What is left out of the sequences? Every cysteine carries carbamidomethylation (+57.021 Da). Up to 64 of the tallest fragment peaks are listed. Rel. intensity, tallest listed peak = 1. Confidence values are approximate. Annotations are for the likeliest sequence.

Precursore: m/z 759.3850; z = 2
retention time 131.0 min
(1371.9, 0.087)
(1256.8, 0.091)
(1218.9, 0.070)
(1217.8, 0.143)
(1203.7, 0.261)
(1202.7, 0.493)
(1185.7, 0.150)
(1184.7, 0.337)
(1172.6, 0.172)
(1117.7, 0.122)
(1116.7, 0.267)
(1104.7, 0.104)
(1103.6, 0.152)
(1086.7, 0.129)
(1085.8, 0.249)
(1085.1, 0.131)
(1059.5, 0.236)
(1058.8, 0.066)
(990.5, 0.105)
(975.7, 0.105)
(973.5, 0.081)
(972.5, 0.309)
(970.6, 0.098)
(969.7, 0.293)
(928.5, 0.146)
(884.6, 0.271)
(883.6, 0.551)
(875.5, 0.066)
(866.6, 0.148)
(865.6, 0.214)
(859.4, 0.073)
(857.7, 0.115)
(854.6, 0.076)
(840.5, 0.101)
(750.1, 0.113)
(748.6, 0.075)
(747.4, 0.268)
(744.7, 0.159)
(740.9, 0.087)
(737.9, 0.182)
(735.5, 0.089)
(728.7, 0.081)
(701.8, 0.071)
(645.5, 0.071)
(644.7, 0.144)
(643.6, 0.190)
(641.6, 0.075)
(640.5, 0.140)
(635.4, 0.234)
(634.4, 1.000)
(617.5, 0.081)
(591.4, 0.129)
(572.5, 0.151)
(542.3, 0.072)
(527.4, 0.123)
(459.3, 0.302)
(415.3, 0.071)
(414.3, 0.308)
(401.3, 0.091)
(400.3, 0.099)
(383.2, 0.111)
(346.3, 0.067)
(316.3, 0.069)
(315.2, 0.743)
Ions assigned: 346.3 = y3; 459.3 = y4; 572.5 = y5; 643.6 = y6; 857.7 = y8; 972.5 = y9; 875.5 = b8; 1059.5 = b10; 1172.6 = b11; 840.5 = y8-NH3; 400.3 = b4-H2O; 928.5 = b9-H2O; 973.5 = y9 13C
Potential peptides:
- (carb)-GMADQDITAILQAK (leaning, 75%)
- none of these (doubtful, 25%)

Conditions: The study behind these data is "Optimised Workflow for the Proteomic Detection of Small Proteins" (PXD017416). Sample species: Bacillus subtilis subsp. subtilis str. 168. Recorded for this sample: strain: 168 trp+; material: cells; extract: Lys-C digest; method: LTQ Orbitrap Elite, CID. These are CID spectra. MS2 resolution: low (0.5 m/z tolerance).